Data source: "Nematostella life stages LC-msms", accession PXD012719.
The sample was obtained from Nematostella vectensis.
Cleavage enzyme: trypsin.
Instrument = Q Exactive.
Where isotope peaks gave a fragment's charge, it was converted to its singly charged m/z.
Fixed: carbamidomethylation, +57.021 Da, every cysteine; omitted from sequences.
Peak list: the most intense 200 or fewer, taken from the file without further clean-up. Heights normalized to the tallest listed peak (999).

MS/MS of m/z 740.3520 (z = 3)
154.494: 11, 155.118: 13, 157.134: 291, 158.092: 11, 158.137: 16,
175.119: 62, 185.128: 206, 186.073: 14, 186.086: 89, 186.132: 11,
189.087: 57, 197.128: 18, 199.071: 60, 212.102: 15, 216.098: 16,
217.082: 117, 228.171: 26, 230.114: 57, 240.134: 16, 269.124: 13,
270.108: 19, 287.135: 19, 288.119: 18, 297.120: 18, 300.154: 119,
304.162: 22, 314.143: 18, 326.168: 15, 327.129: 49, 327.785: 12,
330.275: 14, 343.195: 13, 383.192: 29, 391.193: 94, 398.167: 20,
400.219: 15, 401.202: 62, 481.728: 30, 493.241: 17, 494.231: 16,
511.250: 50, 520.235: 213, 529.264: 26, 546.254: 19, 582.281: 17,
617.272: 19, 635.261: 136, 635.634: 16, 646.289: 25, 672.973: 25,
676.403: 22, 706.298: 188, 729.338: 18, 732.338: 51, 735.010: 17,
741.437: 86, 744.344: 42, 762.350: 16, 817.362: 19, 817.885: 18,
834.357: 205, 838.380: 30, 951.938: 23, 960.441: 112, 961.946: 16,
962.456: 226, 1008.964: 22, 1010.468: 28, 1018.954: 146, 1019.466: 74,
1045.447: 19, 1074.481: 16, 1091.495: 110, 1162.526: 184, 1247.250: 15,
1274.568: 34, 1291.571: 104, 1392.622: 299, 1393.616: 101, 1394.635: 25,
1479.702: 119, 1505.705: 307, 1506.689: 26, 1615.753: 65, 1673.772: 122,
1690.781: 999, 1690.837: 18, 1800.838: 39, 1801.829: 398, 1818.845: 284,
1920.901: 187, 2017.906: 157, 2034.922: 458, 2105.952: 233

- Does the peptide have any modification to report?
  No, none.

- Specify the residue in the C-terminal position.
  It is arginine (R).

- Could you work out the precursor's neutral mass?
  The value is 2218.034 Da, the product of (m/z − 1.00728) and 3.

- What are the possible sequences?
  LADTQGQLTEAEKQADESER
Reliability: almost certain, 99%

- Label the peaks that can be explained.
  157.134 a2, 158.092 y1-NH3, 158.137 a2 isotope, 175.119 y1, 185.128 b2, 186.086 int(QG), 186.132 b2 isotope, 189.087 int(DT-CO), 199.071 int(DT-H2O), 212.102 int(TQ-H2O), 217.082 int(DT), 230.114 int(TQ), 270.108 int(ADT-H2O), 287.135 y2-NH3, 288.119 int(ADT), 300.154 b3, 304.162 y2, 314.143 int(QGQ), 343.195 int(QLT), 383.192 b4-H2O, 391.193 y3, 400.219 int(GQLT), 401.202 b4, 481.728 y8^2, 511.250 b5-H2O, 520.235 y4, 529.264 b5, 546.254 y9^2, 635.261 y5, 646.289 y11^2, 706.298 y6, 744.344 y13-H2O^2, 834.357 y7, 951.938 y17-NH3^2, 960.441 y17^2, 962.456 y8, 1008.964 y18-H2O^2, 1074.481 y9-NH3, 1091.495 y9, 1162.526 y10, 1291.571 y11, 1392.622 y12, 1393.616 y12 isotope, 1505.705 y13, 1615.753 y14-H2O, 1673.772 y15-NH3, 1690.781 y15, 1800.838 y16-H2O, 1801.829 y16-NH3, 1818.845 y16, 2017.906 y18-NH3, 2034.922 y18, 2105.952 y19

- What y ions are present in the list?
  y1, y2, y3, y4, y5, y6, y7, y8, y9, y10, y11, y12, y13, y15, y16, y17, y18 and y19.

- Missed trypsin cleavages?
  missed=1; after K13.

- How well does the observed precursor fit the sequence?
  The m/z calculates to 740.3523, so the error is -0.4 ppm.